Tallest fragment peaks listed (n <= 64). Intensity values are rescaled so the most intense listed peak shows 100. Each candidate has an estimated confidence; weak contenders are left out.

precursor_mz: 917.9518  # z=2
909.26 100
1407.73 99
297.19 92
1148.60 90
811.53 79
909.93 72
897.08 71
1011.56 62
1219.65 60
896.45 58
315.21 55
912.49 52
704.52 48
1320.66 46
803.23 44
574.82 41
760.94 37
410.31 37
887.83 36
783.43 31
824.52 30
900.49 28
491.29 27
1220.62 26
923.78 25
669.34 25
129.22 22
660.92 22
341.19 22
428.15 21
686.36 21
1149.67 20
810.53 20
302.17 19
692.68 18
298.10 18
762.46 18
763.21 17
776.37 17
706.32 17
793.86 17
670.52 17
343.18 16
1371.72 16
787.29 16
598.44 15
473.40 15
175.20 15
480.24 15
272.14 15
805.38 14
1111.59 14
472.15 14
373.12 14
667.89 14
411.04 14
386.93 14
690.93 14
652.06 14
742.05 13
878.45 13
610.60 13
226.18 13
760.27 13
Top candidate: (carb)-GITISTAHVEYETTNR [80%]; another sequence or form [20%]
Measured neutral mass: 1833.889 Da
Labelled peaks: 175.20 [y1] | 272.14 [y2-NH3] | 297.19 [b3-H2O] | 315.21 [b3] | 410.31 [b4-H2O] | 473.40 [y4-H2O] | 491.29 [y4] | 574.82 [y9++] | 598.44 [b6-H2O] | 610.60 [y10++] | 652.06 [y11-H2O++] | 660.92 [y11++] | 669.34 [b7-H2O] | 704.52 [y12++] | 760.94 [y13++] | 783.43 [y6] | 811.53 [y14++] | 824.52 [b8] | 909.26 [precursor-H2O++] | 912.49 [y7] | 1011.56 [y8] | 1148.60 [y9] | 1149.67 [y9 isotope] | 1219.65 [y10] | 1220.62 [y10 isotope] | 1320.66 [y11] | 1407.73 [y12]

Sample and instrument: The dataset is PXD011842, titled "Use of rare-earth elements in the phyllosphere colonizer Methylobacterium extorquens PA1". The sample is from Methylorubrum extorquens PA1. Sample details: strain: PA1; material: bacterial cells. The protease here was trypsin. Acquired on Orbitrap Fusion with HCD. MS2 resolution: low (0.5 m/z tolerance).